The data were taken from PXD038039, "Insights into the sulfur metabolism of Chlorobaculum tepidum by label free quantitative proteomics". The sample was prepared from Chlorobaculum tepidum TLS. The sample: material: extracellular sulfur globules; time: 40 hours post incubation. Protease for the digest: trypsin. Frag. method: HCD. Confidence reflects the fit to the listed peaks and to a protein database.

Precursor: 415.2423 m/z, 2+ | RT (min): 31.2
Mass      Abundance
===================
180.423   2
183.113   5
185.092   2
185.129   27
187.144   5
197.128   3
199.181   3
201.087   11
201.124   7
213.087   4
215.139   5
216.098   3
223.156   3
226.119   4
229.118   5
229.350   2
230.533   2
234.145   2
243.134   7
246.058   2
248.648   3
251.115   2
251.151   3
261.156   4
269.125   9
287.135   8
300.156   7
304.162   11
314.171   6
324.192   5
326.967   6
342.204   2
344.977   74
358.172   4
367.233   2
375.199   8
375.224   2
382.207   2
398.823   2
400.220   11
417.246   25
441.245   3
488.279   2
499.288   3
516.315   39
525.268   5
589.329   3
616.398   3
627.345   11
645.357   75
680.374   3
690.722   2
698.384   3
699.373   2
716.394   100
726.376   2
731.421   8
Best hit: IAEVLER
Confidence: 99%
Modifications: none | Elemental formula: C36H64N10O12 | Calculated mass: 828.4705 Da | Matched intensity: 65% | Cleavages seen: 5 of 6 | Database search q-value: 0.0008 | Source protein: UDP-N-acetylglucosamine 2-epimerase, putative (CT2095, Q8KAR1) | Protein positions: 347-353 | Organism: Chlorobaculum tepidum | Neutral mass: 828.470 Da | Order taken from the database: E6-R7
Peak annotations: 185.129: b2; 201.087: int AE; 201.124: int EV-CO; 215.139: int LE-CO; 229.118: int EV; 243.134: int LE; 287.135: y2-NH3; 300.156: int AEV; 304.162: y2; 314.171: b3; 324.192: int EVL-H2O; 342.204: int EVL; 400.220: y3-NH3; 417.246: y3; 499.288: y4-NH3; 516.315: y4; 627.345: y5-H2O; 645.357: y5; 698.384: y6-H2O; 699.373: y6-NH3; 716.394: y6